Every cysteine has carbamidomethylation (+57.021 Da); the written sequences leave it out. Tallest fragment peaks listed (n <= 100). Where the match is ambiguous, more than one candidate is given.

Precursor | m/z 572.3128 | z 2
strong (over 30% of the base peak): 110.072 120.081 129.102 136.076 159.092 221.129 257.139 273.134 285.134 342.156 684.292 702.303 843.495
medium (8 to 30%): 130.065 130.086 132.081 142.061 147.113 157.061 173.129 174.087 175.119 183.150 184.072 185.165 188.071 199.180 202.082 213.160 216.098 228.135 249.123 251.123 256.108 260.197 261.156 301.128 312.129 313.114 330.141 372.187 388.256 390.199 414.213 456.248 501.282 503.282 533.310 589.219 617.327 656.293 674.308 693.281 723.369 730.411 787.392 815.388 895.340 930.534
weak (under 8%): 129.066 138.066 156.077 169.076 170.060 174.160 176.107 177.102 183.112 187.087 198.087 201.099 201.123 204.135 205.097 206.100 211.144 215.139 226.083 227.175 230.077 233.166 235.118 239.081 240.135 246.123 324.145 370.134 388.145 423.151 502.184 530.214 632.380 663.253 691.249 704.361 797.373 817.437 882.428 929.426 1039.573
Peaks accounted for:
* 147.113 = y1 +K
* 388.256 = y3 +LQ
* 503.282 = y4 +D
* 617.327 = y5 +N
* 730.411 = y6 +L
* 843.495 = y7 +L
* 301.128 = b2 +NW
* 414.213 = b3 +L
* 129.102 = y1-H2O
* 130.086 = y1-NH3
* 273.134 = a2
* 159.092 = Imm-W
ID: NWLLNDLQK
Estimated probability: 0.85
Could also be: other (confidence 0.15)
PTMs: none
Theoretical neutral mass: 1142.6084 Da
Precursor mass error: +2.3 ppm
Bonds covered: 6 of 8
Peptide ends: one end was not made by the enzyme
Order not shown by the fragments: N1-W2, L7-Q8

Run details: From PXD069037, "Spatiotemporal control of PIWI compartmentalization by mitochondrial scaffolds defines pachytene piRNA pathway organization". Sample source (organism): Mus musculus. Sample details: material: testis; genotype: wild type; time: adult; extract: immunoprecipitate. Cleavage enzyme: trypsin. Data were collected on Q Exactive. Multiply charged fragments may be listed at their singly charged m/z, since the data were charge-deconvoluted.